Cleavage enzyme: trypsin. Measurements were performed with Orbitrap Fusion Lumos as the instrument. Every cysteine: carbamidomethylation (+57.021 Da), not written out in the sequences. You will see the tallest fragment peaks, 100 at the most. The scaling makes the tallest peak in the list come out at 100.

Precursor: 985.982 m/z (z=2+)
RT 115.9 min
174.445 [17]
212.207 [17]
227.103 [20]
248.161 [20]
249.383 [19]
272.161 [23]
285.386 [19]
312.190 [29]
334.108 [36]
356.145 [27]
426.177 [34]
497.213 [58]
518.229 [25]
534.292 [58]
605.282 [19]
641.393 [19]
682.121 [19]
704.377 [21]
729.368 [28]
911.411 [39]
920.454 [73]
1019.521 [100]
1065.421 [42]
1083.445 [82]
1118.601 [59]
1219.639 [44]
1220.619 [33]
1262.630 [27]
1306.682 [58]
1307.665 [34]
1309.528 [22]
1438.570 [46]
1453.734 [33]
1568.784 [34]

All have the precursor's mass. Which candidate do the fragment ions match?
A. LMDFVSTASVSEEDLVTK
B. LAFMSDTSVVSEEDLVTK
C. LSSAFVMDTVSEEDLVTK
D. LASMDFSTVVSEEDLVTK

LASMDFSTVVSEEDLVTK, candidate D. b and y ions with a match: 4 for A, 6 for B, 4 for C and 11 for D.

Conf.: secure, 99%
Peak annotations:
m/z 248.16: y2
m/z 272.16: b3
m/z 334.11: SMD internal
m/z 518.23: b5
m/z 704.38: y6
m/z 920.45: y8
m/z 1019.52: y9
m/z 1118.60: y10
m/z 1219.64: y11
m/z 1306.68: y12
m/z 1453.73: y13
m/z 1568.78: y14